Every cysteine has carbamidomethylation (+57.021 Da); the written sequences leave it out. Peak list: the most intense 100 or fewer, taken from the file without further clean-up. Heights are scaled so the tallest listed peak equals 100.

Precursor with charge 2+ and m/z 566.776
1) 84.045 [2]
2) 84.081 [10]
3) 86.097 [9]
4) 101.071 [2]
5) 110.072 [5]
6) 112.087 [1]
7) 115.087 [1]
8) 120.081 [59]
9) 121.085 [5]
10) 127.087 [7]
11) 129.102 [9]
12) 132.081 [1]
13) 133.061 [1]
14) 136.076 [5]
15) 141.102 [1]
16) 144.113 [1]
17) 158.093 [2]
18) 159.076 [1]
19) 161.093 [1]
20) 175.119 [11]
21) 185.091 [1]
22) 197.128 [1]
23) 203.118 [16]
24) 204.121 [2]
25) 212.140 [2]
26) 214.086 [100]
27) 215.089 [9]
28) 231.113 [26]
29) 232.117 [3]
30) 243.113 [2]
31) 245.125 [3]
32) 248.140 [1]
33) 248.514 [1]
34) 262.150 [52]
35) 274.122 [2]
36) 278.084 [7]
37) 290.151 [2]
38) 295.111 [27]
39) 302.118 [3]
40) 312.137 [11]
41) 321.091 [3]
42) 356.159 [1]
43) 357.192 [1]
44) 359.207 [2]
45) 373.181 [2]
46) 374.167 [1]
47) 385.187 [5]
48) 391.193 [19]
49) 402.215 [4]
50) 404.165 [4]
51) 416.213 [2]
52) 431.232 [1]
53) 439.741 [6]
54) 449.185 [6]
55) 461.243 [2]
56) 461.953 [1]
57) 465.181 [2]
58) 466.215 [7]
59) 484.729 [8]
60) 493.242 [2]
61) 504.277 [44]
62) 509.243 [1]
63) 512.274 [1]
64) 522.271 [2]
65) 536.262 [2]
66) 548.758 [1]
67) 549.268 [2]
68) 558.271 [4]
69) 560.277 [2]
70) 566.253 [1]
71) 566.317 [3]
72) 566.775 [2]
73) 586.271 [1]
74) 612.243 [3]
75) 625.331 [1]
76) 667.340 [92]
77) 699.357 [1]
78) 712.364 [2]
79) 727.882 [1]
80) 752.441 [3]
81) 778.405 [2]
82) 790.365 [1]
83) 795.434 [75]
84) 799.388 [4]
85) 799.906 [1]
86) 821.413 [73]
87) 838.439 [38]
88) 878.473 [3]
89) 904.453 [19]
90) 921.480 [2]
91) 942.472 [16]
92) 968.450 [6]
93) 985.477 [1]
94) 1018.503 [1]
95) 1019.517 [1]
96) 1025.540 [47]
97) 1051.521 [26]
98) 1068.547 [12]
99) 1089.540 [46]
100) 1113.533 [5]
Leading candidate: FM[+15.9949]K[+43.0058]YLESR (high)
PTMs: oxidation on M2 and carbamylation on K3
Theoretical neutral mass: 1131.5383 Da
Intensity explained: 50%
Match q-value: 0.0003
From protein: Pyruvate dehydrogenase E1 component (aceE, Q59637)
Protein positions: 202-209
Precursor neutral mass: 1131.537 Da
Order not fixed by the main ion series: none
Annotated peaks: immonium E-H2O = 84.045, immonium L/I = 86.097, immonium R-NH3 = 112.087, immonium F = 120.081, immonium F isotope = 121.085, immonium Y = 136.076, y1-NH3 = 158.093, y1 = 175.119, b2-CH4SO = 231.113, b2-CH4SO isotope = 232.117, y2-NH3 = 245.125, y2 = 262.150, b2 = 295.111, y3-H2O = 373.181, y3-NH3 = 374.167, y3 = 391.193, b3-CH4SO = 402.215, b3-NH3 = 449.185, y7-CH4SO++ = 461.243, b3 = 466.215, y7-NH3++ = 484.729, y7++ = 493.242, y4 = 504.277, precursor++ = 566.775, b4-NH3 = 612.243, y5 = 667.340, y6-NH3 = 821.413, y6 = 838.439, y7-CH4SO = 921.480, y7-NH3 = 968.450, y7 = 985.477

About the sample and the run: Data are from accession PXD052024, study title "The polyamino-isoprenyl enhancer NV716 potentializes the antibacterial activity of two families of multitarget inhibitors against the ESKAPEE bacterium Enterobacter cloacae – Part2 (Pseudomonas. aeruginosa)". Species: Pseudomonas aeruginosa BWHPSA046. Experimental condition: strain: PAO1; material: total cell lysate; extract: streptavidin enrichment of desthiobiotin-clicked proteins. Proteolytic enzyme: trypsin. Instrument | Q Exactive Plus. Peaks come from MaxQuant's processed lists, in which most multiply charged fragments are given as 1+.